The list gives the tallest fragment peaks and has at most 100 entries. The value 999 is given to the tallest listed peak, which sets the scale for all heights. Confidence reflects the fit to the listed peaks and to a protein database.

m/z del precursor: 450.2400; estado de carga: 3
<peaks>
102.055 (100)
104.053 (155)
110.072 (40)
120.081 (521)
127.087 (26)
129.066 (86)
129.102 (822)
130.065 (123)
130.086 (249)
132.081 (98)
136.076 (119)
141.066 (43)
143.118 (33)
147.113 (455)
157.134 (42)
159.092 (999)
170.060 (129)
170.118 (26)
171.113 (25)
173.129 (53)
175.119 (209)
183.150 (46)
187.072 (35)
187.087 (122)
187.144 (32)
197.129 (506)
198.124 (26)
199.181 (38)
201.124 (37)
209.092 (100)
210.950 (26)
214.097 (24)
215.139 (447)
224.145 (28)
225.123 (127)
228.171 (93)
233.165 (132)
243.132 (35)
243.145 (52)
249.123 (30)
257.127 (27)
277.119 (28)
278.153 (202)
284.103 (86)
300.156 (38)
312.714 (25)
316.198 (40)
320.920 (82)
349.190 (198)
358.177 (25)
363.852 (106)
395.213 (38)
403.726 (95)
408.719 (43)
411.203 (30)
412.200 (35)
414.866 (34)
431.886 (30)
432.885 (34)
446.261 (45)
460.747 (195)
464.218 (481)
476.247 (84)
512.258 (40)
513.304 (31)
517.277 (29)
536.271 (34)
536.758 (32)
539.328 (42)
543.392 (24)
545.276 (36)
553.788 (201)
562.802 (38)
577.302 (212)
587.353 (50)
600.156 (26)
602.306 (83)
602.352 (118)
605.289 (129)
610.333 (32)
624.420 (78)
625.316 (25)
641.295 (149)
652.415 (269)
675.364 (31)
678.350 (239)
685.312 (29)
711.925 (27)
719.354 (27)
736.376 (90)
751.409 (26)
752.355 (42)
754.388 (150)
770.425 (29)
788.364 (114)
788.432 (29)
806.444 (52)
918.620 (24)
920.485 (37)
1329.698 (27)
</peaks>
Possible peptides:
- ELWNKTIDAMK: 0.90
Chemical formula: C60H97N15O18S | Precursor error: +9.3 ppm | Intensity explained: 52% | Species: Homo sapiens | Precursor neutral mass: 1347.698 Da
Peak annotations: 147.113 (y1) | 278.153 (y2) | 349.190 (y3) | 464.218 (y4) | 577.302 (y5) | 678.350 (y6) | 806.444 (y7) | 403.726 (y7(2+)) | 920.485 (y8) | 460.747 (y8(2+)) | 553.788 (y9(2+)) | 610.333 (y10(2+)) | 243.132 (b2) | 129.102 (y1-H2O) | 130.086 (y1-NH3) | 788.432 (y7-H2O) | 395.213 (y7-NH3(2+)) | 545.276 (y9-NH3(2+)) | 225.123 (b2-H2O) | 411.203 (b3-H2O) | 754.388 (b6-H2O) | 102.055 (a1) | 215.139 (a2) | 187.072 (int(DA)) | 243.145 (int(NK)) | 300.156 (int(IDA)) | 104.053 (immonium M) | 159.092 (immonium W)

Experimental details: The sample was sourced from Homo sapiens. Sample details: strain: K562; material: cytoplasmic fraction; extract: total protein; method: nanoLC-MS/MS Q Exactive Plus, data-dependent. Peptides were generated by digestion with trypsin. The technique used to fragment the peptides was HCD.